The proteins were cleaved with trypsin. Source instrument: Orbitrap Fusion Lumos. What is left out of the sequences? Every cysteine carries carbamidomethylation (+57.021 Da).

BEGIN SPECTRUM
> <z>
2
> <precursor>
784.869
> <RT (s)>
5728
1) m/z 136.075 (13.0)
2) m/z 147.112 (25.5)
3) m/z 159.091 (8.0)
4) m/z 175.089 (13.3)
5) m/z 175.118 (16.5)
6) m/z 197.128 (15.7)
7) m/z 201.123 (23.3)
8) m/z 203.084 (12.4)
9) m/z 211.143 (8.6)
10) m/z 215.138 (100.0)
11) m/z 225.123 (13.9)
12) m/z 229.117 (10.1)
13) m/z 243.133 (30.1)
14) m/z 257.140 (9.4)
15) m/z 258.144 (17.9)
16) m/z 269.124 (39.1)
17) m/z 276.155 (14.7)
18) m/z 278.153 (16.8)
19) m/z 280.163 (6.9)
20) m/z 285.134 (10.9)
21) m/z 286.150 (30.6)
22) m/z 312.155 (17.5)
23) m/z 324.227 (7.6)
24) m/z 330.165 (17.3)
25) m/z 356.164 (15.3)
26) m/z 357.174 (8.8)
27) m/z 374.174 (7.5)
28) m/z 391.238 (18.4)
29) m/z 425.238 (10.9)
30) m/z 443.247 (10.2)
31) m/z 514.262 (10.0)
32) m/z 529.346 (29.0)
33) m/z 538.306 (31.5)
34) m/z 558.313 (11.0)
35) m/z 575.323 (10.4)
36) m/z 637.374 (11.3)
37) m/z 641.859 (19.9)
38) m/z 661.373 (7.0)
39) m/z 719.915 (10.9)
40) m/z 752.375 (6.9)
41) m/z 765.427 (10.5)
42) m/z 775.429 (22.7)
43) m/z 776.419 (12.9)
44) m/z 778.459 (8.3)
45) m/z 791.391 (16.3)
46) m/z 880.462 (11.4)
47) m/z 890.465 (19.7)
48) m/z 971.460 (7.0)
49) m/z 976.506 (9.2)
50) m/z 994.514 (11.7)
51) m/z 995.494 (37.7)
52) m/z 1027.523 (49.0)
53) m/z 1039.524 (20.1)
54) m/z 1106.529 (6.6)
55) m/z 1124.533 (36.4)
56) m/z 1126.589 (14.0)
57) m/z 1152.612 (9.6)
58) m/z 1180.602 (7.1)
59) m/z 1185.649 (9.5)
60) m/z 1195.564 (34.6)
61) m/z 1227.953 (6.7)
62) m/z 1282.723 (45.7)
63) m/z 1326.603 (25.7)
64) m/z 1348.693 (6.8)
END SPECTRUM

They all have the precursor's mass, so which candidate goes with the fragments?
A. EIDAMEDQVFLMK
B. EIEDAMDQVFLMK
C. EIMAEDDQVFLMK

C, i.e. EIMAEDDQVFLMK.

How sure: 99%
Peaks accounted for:
mz,ion
147.112,y1 +K
278.153,y2 +M
391.238,y3 +L
538.306,y4 +F
637.374,y5 +V
765.427,y6 +Q
880.462,y7 +D
995.494,y8 +D
1124.533,y9 +E
1195.564,y10 +A
1326.603,y11 +M
243.133,b2 +EI
374.174,b3 +M
1106.529,y9-H2O
225.123,b2-H2O
356.164,b3-H2O
215.138,a2
Looks chimeric with: EVTLVHVTDWIEK, charge 2, m/z 784.92; its peaks: b2 229.117, y2 276.155, b3 330.165, b4 443.247, y4 575.323, y6 791.391, y7 890.465, b9 994.514, y8 1027.523, y9 1126.589, b10 1180.602